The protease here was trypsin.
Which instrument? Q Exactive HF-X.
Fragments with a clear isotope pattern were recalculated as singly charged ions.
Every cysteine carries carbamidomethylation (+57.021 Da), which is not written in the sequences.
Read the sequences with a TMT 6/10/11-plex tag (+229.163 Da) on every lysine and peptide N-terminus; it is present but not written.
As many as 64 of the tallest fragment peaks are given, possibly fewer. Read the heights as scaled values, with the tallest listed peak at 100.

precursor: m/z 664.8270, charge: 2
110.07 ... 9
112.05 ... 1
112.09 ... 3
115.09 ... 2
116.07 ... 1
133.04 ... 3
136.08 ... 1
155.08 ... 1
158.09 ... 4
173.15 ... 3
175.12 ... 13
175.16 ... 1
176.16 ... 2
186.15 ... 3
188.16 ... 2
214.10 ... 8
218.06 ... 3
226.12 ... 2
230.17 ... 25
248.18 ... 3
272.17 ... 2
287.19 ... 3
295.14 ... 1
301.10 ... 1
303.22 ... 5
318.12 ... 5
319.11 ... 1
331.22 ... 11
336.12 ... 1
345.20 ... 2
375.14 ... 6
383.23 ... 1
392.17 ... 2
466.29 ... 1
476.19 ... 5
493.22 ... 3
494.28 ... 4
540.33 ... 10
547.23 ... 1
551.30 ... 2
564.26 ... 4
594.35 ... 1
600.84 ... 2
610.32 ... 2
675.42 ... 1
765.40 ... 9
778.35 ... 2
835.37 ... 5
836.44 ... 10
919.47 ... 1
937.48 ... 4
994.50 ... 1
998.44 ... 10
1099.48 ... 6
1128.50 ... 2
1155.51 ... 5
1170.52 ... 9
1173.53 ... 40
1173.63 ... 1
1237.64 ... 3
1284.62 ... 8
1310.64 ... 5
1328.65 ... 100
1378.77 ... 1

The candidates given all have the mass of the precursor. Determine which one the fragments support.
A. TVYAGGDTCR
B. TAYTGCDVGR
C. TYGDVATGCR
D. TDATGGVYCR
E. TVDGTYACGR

The answer is C, TYGDVATGCR. A count of matched b and y ions gives 4 for A, 3 for B, 14 for C, 4 for D and 5 for E.

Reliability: secure, 99%
Fragment matches: 112.09 -> imm(R-NH3); 133.04 -> imm(C(cam)); 136.08 -> imm(Y); 158.09 -> y1-NH3; 175.12 -> y1; 230.17 -> intact tag; 301.10 -> internal TGC-H2O; 303.22 -> a1; 318.12 -> y2-NH3; 319.11 -> internal TGC; 331.22 -> b1; 336.12 -> internal YGD; 375.14 -> y3-NH3; 392.17 -> y3; 466.29 -> a2; 476.19 -> y4-NH3; 493.22 -> y4; 494.28 -> b2; 547.23 -> y5-NH3; 551.30 -> b3; 564.26 -> y5; 765.40 -> b5; 778.35 -> y7; 835.37 -> y8; 836.44 -> b6; 919.47 -> b7-H2O; 937.48 -> b7; 994.50 -> b8; 998.44 -> y9; 1328.65 -> parent